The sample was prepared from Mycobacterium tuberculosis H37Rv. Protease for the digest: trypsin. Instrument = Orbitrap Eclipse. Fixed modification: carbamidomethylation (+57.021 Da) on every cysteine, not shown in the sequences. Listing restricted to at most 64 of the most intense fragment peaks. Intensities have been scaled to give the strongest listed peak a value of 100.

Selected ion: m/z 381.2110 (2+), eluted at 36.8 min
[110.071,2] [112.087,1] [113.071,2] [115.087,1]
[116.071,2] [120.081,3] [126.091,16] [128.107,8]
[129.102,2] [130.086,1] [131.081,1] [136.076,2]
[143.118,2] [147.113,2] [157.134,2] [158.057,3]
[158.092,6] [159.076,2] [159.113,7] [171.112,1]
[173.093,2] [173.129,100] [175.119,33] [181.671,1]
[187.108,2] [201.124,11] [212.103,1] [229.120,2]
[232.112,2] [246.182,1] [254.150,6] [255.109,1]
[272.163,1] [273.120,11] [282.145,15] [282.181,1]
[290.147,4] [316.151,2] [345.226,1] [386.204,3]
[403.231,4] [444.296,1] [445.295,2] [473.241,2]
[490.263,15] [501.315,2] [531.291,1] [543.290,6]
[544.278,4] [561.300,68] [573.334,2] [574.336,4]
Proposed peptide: SIASIDR [high]
Mods: none; Elemental formula: C31H56N10O12; Explained intensity: 74%; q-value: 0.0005; Source protein: Flavin-dependent monooxygenase, oxygenase subunit HsaA (hsaA, P9WJA1); Protein positions: 333-339; Organism: Mycobacterium tuberculosis; Precursor neutral mass: 760.407 Da; Order taken from the database: S1-I2
Peak annotations: y1 175.119 | y2 290.147 | y3 403.231 | y4 490.263 | y5 561.300 | b2 201.124 | b3 272.163 | y1-NH3 158.092 | y2-NH3 273.120 | y3-NH3 386.204 | y4-NH3 473.241 | y5-H2O 543.290 | y5-NH3 544.278 | b3-H2O 254.150 | a2 173.129 | int AS-CO 131.081 | int AS 159.076 | int ID 229.120 | immonium R-NH3 112.087
Another precursor seems to contribute: SVEVAVR, charge 2, m/z 380.22; its peaks: b2 187.108 | b3 316.151 | y3 345.226 | y4 444.296 | y5 573.334